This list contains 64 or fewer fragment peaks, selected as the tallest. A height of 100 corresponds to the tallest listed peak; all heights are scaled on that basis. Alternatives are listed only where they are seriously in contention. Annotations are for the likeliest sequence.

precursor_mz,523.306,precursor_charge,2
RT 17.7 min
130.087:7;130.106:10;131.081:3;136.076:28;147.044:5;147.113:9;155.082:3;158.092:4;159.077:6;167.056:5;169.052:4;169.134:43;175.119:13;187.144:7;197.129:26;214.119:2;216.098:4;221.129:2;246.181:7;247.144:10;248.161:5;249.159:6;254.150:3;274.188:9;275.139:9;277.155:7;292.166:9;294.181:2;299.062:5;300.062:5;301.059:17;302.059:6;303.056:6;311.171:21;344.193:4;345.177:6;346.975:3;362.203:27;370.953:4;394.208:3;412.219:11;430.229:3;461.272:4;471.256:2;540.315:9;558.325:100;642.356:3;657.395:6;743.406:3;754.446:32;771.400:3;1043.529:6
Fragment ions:
y1 +K: 147.113
y2 +T: 248.161
y3 +N: 362.203
y4 +V: 461.272
y5 +P: 558.325
y6 +V: 657.395
y7 +P: 754.446
b2 +YK: 292.166
y1-NH3: 130.087
y3-H2O: 344.193
y3-NH3: 345.177
y5-H2O: 540.315
b2-NH3: 275.139
b4-NH3: 471.256
internal PV-CO: 169.134
internal PV: 197.129
internal VN: 214.119
internal NT: 216.098
internal PVP: 294.181
internal PVN: 311.171
internal PVNT: 412.219
Y immonium: 136.076
Candidates, best first:
- YKPVPVNTK (99%)
Modifications: none
Intensity explained: 68%
Bond coverage: 7 of 8
Protein match: HHIP like 2 (HHIPL2, F6TAH8)

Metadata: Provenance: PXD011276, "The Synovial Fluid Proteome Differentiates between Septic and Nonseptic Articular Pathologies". This sample is of Equus caballus origin. Recorded for this sample: material: synovial fluid; health: healthy; collection: post mortem, abattoir; extract: ProteoMiner low-abundance protein enrichment, on-bead tryptic digest. The proteins were cleaved with trypsin. Note that the instrument was Q Exactive.